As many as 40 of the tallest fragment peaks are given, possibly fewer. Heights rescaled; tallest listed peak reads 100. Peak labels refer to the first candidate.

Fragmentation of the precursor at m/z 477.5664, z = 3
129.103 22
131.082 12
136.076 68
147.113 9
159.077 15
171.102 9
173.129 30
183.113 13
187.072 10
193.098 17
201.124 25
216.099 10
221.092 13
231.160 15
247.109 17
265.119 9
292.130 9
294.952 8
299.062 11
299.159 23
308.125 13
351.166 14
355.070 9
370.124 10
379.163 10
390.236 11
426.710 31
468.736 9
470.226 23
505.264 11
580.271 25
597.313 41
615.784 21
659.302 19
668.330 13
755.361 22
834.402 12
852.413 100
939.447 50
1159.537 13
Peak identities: 147.113 y1 | 390.236 y3 | 505.264 y4 | 668.330 y5 | 755.361 y6 | 852.413 y7 | 426.710 y7 2+ | 939.447 y8 | 470.226 y8 2+ | 1159.537 y10 | 580.271 y10 2+ | 615.784 y11 2+ | 659.302 y12 2+ | 201.124 b2 | 129.103 y1-H2O | 834.402 y7-H2O | 183.113 b2-H2O | 173.129 a2 | 131.082 int SA-CO | 159.077 int SA | 193.098 int GY-CO | 216.099 int SAG | 221.092 int GY | 292.130 int AGY | 308.125 int GYS | 379.163 int SAGY | 136.076 imm Y
Top candidate: LSAGYSPSYDKDK
Chance of being right: 0.99
Calculated mass: 1429.6725 Da | Intensity explained: 77% | Bonds covered: 10 of 12 | Taxon: Homo sapiens

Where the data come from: Organism: Homo sapiens. Enzyme used for proteolysis: trypsin. Peptide fragmentation: HCD.